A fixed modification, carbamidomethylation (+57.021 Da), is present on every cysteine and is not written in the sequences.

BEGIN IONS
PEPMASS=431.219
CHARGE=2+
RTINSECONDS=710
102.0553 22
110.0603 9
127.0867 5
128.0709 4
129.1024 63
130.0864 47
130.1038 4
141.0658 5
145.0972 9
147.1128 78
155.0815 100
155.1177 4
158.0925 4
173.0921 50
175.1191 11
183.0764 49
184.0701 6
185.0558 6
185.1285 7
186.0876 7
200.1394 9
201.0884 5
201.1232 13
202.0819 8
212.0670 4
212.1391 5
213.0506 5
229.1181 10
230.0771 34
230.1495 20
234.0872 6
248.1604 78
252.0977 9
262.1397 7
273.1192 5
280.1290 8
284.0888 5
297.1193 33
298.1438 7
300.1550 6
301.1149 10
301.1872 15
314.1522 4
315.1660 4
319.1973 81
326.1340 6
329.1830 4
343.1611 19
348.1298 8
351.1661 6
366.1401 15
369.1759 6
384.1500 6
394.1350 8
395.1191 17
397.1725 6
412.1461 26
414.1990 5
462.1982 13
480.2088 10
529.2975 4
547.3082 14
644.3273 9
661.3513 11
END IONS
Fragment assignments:
ion	m/z
y1+	147.1128
y2+	248.1604
y3+	319.1973
y5+	547.3082
y6+	661.3513
b2+	201.0884
y1-H2O+	129.1024
y1-NH3+	130.0864
y2-H2O+	230.1495
y3-H2O+	301.1872
y5-H2O+	529.2975
y6-NH3+	644.3273
b2-H2O+	183.0764
b3-H2O+	297.1193
b4-H2O+	412.1461
a1+	102.0553
a2+	173.0921
int AN-CO	158.0925
int IA	185.1285
int AN	186.0876
int DI-CO	201.1232
int ND-CO	202.0819
int DI	229.1181
int ND	230.0771
int DIA	300.1550
int AND	301.1149
int NDI	343.1611
int ANDI	414.1990
y1-H2O+ isotope	130.1038
Leading candidate: EANDIATK - near certain, 99%
Elemental formula: C35H60N10O15; Calculated monoisotopic mass: 860.4240 Da; Cleavages seen: 5 of 7; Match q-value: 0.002; Neutral mass: 860.423 Da

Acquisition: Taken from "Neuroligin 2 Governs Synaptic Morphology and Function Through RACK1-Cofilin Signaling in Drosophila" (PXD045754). The sample analysed here came from Drosophila melanogaster. The study asks how Drosophila Neuroligin 2 (DNlg2) controls F-actin assembly at the neuromuscular junction. Mass spectrometry was used to find DNlg2-interacting proteins. One experiment used GFP-Trap pull-down of EGFP-tagged DNlg2 against a GFP-only control. The other used GST pull-downs of the extracellular and intracellular DNlg2 fragments incubated with adult fly head lysate. Sample details: extract: affinity pull-down. The enzyme used for digestion was trypsin. Fragmentation was carried out by HCD, with Q Exactive as the instrument.